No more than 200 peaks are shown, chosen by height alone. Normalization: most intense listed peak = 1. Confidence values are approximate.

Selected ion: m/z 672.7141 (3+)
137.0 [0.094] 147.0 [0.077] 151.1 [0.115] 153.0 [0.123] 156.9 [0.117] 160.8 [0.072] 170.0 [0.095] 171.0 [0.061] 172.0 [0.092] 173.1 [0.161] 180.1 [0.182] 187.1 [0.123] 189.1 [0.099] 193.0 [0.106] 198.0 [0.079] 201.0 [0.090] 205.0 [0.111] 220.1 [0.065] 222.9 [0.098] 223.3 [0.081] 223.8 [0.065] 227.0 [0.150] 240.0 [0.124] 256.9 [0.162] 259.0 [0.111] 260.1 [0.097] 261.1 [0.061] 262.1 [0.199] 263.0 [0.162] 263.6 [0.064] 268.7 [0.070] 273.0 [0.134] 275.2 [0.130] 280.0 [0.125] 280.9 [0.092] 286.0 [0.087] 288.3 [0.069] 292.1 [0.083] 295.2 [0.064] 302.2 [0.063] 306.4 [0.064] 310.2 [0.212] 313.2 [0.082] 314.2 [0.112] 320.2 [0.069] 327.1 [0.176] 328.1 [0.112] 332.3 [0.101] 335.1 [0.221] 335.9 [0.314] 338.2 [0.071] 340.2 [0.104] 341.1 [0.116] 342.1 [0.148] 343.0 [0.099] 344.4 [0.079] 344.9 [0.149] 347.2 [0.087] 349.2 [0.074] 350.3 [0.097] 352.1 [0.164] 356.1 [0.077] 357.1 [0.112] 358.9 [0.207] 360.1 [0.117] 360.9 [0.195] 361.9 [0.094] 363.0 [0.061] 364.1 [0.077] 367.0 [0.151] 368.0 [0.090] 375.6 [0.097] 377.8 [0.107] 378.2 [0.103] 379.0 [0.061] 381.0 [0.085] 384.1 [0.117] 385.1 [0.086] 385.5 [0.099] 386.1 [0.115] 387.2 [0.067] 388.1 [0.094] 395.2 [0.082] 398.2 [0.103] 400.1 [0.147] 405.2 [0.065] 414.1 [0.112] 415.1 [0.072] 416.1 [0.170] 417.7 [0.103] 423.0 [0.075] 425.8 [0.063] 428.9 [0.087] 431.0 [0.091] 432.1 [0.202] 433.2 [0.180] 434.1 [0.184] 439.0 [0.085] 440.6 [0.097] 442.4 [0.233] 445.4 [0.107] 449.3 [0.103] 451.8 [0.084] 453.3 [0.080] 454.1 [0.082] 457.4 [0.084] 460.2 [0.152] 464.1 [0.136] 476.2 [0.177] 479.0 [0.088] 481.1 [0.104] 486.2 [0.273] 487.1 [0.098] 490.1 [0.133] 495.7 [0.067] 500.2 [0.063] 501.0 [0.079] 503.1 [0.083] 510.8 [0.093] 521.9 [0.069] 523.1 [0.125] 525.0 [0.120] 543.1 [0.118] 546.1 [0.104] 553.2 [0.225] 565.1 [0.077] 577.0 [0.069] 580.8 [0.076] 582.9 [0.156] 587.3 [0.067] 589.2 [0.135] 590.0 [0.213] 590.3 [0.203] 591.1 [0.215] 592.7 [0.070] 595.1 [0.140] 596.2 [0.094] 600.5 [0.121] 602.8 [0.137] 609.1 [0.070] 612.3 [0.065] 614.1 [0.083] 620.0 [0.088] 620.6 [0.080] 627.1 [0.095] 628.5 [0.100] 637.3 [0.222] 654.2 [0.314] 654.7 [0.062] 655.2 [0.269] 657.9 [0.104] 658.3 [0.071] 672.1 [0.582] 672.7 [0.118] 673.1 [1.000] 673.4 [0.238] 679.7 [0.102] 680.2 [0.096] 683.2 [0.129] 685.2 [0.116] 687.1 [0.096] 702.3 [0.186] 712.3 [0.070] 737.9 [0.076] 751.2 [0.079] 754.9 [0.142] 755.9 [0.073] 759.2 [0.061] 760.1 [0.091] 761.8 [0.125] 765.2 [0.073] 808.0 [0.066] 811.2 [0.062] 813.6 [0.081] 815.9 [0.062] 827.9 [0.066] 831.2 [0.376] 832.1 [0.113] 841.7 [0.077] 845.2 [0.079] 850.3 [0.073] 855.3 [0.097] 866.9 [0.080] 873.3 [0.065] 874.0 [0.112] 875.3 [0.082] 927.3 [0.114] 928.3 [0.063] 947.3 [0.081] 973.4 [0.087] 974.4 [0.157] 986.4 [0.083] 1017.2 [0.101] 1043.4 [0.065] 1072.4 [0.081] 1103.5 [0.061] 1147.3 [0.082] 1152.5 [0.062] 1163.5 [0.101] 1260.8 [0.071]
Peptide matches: {"LM(ox)TQVLELVVDAVELSLK": 0.90}
Modified residues: oxidation on M2
Chemical formula: C90H158N20O29S
Monoisotopic mass: 2015.1224 Da
Precursor error: -1.0 ppm
Intensity explained: 4%
Observed mass: 2015.120 Da
Matched peaks: 347.2 (y3) | 460.2 (y4) | 490.1 (b4) | 589.2 (b5 or y5) | 657.9 (y12(2+)) | 702.3 (b6) | 1043.4 (b9)

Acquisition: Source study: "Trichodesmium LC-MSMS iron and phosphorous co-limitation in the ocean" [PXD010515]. Biological source: Trichodesmium erythraeum IMS101. The enzyme used for digestion was trypsin. Which instrument? Orbitrap Fusion. Fragments were measured at unit resolution, so match them within 0.5 m/z.